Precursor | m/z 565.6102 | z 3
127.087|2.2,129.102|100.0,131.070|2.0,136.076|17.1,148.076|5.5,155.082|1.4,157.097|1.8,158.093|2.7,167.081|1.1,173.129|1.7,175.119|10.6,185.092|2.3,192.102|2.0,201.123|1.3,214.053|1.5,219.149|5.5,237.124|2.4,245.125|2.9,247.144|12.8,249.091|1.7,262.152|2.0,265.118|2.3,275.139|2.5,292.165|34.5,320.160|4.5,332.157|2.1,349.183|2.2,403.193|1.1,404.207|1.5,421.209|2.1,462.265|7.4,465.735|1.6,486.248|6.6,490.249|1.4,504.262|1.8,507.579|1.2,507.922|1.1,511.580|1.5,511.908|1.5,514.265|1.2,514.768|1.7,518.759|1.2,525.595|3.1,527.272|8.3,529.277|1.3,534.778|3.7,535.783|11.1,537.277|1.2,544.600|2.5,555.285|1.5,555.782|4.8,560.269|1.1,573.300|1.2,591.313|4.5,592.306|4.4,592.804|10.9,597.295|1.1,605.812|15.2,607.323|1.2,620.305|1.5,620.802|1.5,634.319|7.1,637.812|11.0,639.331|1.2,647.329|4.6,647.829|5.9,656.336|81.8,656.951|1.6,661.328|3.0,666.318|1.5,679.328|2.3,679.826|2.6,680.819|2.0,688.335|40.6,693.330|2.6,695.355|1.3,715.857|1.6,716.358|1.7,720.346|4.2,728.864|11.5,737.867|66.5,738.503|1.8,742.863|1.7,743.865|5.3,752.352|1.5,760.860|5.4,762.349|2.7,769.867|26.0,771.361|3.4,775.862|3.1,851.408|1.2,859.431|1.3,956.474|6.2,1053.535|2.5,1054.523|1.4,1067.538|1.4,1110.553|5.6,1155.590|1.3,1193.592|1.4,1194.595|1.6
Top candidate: (+57.02)-VYTM(+15.99)GPPREELSSR
Chance of being right: 0.85
Lower-ranked matches: anything else - 0.15
Chemical formula: C71H115N21O25S; Intensity explained: 75%; Cleavages seen: 10 of 13; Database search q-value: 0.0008; Neutral mass: 1693.809 Da
Peak assignments:
m/z 175.12: y1
m/z 262.15: y2
m/z 349.18: y3
m/z 462.27: y4
m/z 591.31: y5
m/z 720.35: y6
m/z 535.78: y9^2+
m/z 637.81: y11^2+
m/z 688.34: y12^2+
m/z 769.87: y13^2+
m/z 157.10: b1
m/z 320.16: b2
m/z 421.21: b3
m/z 760.86: b13^2+
m/z 158.09: y1-NH3
m/z 245.13: y2-NH3
m/z 332.16: y3-NH3
m/z 573.30: y5-H2O
m/z 859.43: y7-NH3
m/z 956.47: y8-NH3
m/z 1053.54: y9-NH3
m/z 527.27: y9-NH3^2+
m/z 1110.55: y10-NH3
m/z 555.29: y10-H2O^2+
m/z 555.78: y10-NH3^2+
m/z 605.81: y11-CH4SO^2+
m/z 656.34: y12-CH4SO^2+
m/z 679.33: y12-H2O^2+
m/z 679.83: y12-NH3^2+
m/z 737.87: y13-CH4SO^2+
m/z 129.10: a1
m/z 292.17: a2
m/z 127.09: internal GP-CO
m/z 155.08: internal GP
m/z 173.13: internal LS-CO
m/z 201.12: internal LS
m/z 237.12: internal YT-CO
m/z 249.09: internal TM(+15.99)
m/z 265.12: internal YT
m/z 136.08: immonium Y

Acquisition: The sample was taken from Mus musculus. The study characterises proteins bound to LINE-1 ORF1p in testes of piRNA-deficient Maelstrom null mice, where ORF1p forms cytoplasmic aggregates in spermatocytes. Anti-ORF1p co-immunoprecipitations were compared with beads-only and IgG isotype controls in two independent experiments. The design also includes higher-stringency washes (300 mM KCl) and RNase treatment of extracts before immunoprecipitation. Sample details: strain: C57BL/6; material: testis extract; genotype: Mael knockout; time: 3 months of age; treatment: anti-ORF1p immunoprecipitation; extract: 300 mM KCl wash; rnase treatment: none. The sample was digested using trypsin. Measured on Q Exactive (HCD).